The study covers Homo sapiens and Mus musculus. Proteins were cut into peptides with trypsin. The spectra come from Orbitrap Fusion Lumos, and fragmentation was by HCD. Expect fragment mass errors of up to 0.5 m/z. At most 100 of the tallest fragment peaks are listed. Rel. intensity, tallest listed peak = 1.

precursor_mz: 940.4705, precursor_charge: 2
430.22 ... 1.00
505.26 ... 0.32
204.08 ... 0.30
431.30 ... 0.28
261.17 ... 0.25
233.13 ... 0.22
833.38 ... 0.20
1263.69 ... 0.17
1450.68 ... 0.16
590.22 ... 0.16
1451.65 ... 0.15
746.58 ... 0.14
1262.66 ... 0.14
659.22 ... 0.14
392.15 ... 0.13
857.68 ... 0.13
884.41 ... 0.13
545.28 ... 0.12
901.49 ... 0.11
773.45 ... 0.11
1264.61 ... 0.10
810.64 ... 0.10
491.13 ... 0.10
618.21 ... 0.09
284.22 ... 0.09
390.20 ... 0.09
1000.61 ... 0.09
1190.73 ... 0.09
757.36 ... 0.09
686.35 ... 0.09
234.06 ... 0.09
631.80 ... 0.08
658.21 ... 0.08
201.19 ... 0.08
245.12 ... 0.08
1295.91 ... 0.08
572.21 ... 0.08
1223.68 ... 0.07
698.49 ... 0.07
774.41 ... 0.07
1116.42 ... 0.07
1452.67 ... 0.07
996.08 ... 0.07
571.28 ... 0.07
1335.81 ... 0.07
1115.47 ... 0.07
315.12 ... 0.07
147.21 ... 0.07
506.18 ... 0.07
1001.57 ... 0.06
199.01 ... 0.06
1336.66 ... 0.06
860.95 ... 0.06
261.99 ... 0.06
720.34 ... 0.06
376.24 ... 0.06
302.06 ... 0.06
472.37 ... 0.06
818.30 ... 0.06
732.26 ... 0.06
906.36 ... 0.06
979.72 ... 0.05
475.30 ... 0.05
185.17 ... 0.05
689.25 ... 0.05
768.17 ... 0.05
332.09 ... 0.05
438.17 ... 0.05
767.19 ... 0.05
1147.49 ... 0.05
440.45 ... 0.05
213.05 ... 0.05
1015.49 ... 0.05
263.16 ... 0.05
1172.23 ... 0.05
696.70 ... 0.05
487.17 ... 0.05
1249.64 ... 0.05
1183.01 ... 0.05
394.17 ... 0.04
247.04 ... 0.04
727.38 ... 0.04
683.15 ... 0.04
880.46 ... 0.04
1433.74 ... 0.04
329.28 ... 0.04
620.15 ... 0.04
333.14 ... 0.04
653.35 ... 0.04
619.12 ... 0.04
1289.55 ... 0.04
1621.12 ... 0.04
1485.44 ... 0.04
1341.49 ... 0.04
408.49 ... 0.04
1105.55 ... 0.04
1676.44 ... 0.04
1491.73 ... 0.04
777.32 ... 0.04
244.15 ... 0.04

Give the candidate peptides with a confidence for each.
  LFEDIFDVKDIDPEGK (0.99)

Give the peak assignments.
y4: 430.22
b4: 505.26
y2: 204.08
y4 iso1: 431.30
b2: 261.17
a2: 233.13
b12: 1450.68
b12 iso1: 1451.65
y11: 1262.66
y8-17 or y15^2: 884.41
y5: 545.28
y8: 901.49
y7: 773.45
y14^2: 810.64
b5: 618.21
b3: 390.20
y9: 1000.61
y11^2: 631.80
y6: 658.21
b11: 1335.81
y3-18: 315.12
y1: 147.21
b4 iso1: 506.18
y9 iso1: 1001.57
b11 iso1: 1336.66
b4-18: 487.17
b7: 880.46
b12-17: 1433.74
b5 iso1: 619.12

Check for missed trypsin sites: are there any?
Missed sites: 1, after K9.

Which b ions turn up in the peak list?
b2, b3, b4, b5, b7, b11 and b12.

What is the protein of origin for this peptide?
DNA-directed RNA polymerases I, II, and III subunit RPABC3 (POLR2H, P52434, Homo sapiens), residues 5 to 20 (not unique: other genes encoding it, 1).

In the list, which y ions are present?
y1, y2, y4, y5, y6, y7, y8, y9, y11 and y14.